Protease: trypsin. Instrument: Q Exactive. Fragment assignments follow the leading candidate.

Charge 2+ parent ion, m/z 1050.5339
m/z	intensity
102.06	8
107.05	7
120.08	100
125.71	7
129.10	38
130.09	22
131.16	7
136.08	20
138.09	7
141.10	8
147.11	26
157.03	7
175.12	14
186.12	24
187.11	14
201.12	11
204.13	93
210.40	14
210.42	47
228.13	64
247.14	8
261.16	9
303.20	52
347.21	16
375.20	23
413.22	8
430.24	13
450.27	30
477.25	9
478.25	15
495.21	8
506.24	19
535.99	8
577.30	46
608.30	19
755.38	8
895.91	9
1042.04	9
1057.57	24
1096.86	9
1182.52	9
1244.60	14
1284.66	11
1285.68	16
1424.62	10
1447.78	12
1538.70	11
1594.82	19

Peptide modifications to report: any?
No modifications to list.

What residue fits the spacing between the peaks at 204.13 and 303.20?
The gap is 99.07, which matches valine (V), residue mass 99.07.

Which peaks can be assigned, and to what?
147.11 y1, 204.13 y2, 303.20 y3, 450.27 y4, 1057.57 y9, 1594.82 y13, 228.13 b3, 375.20 b4, 506.24 b5, 1424.62 b12, 129.10 y1-H2O, 130.09 y1-NH3, 186.12 y2-H2O, 187.11 y2-NH3, 347.21 a4, 478.25 a5, 247.14 internal FV, 261.16 internal IF, 102.06 Imm-E, 120.08 Imm-F, 136.08 Imm-Y

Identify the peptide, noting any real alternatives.
1. GGIFMFYNIHDELLFVGK [99%]

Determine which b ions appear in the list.
b3, b4, b5 and b12.

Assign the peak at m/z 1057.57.
The annotation at m/z 1057.57 is y9, which stands for the last 9 residues (HDELLFVGK), charge 1+.

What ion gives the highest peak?
The peak at m/z 120.08 is Imm-F: the immonium ion of phenylalanine.